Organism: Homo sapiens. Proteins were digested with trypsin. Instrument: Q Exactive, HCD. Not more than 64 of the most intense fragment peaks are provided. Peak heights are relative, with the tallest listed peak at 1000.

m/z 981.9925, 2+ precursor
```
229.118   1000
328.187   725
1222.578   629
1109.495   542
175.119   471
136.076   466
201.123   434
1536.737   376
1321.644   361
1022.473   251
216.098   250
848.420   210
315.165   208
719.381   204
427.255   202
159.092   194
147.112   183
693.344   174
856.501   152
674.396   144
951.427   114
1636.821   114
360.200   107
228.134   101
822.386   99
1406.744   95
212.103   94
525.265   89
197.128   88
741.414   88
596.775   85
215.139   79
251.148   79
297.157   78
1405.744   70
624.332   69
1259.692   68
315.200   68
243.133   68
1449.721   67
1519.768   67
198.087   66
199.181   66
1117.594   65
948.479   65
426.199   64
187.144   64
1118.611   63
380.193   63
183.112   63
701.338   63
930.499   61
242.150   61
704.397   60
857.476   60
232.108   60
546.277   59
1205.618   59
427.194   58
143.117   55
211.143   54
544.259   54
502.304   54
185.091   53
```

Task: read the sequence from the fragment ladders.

The neutral mass is 1961.970 Da for the 2+ precursor at m/z 981.9925.

y ions read from the C-terminal end; the starting point is water plus a proton (19.018):
y1 175.119: +156.101 = R
y3 360.200: +185.081 = possibly A + N, or G + Q (order not shown)
y4 546.277: +186.077 = W
y5 693.344: +147.067 = F
y6 822.386: +129.042 = E
y7 951.427: +129.041 = E
y8 1022.473: +71.046 = A
y9 1109.495: +87.022 = S
y10 1222.578: +113.083 = L/I
y11 1321.644: +99.066 = V
y12 1449.721: +128.077 = Q
y13 1536.737: +87.016 = S
MH+ exceeds the last y ion by 426.24, corresponding to unidentified residues

b-ion series, N-terminus onward, starting at 1.007 (a proton):
b2 229.118: +228.111 = possibly D + L/I, or E + V, or M + P (order not shown)
b3 328.187: +99.069 = V
b4 427.255: +99.068 = V
b(n) 741.414: +314.159 = possibly K + W (order not shown)

Together the steps give [228.111]VVSQVLSAEEFW[185.081]R, with each open stretch written as its mass. I and L are not distinguished.

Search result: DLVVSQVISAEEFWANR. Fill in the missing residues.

Gap 228.111 -> DL (228.111)
Gap 185.081 -> AN (185.080)
Total: 1961.985 Da calculated, 1961.970 Da from the precursor.

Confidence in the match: fairly confident
Fragment annotation:
mz,ion
175.119,y1
360.200,y3
546.277,y4
693.344,y5
822.386,y6
951.427,y7
1022.473,y8
1109.495,y9
1222.578,y10
1321.644,y11
1449.721,y12
1536.737,y13
229.118,b2
328.187,b3
427.255,b4
741.414,b7
624.332,b6-H2O
201.123,a2
198.087,internal SQ-H2O
216.098,internal SQ
228.134,internal QV
297.157,internal VSQ-H2O
315.165,internal VSQ
159.092,imm. W